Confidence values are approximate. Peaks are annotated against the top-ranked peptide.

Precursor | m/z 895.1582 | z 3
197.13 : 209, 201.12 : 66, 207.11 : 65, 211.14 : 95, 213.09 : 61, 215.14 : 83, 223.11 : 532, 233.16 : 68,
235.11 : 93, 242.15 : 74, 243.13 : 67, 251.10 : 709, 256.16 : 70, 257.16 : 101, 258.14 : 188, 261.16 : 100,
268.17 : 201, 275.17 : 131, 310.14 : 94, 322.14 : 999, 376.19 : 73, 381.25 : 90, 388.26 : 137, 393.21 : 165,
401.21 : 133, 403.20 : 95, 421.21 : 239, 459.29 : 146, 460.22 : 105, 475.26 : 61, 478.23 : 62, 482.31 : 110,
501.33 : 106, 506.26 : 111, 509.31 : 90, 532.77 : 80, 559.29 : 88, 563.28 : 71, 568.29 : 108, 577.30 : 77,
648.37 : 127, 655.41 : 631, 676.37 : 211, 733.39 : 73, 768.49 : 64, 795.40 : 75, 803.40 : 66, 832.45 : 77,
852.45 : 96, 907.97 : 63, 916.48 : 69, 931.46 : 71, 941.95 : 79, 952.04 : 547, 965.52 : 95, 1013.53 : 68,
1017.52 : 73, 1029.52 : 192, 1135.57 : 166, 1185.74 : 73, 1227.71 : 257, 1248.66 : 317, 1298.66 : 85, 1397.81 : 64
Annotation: no ion series assigned
Candidate: not identified
Measured neutral mass: 2682.453 Da

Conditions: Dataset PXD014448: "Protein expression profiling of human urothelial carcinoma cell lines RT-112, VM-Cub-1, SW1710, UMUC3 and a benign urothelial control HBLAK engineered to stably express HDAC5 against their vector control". The analysed material came from Homo sapiens. Peptides were produced with trypsin as the protease. Tandem mass spectra were obtained on Q Exactive by means of HCD fragmentation.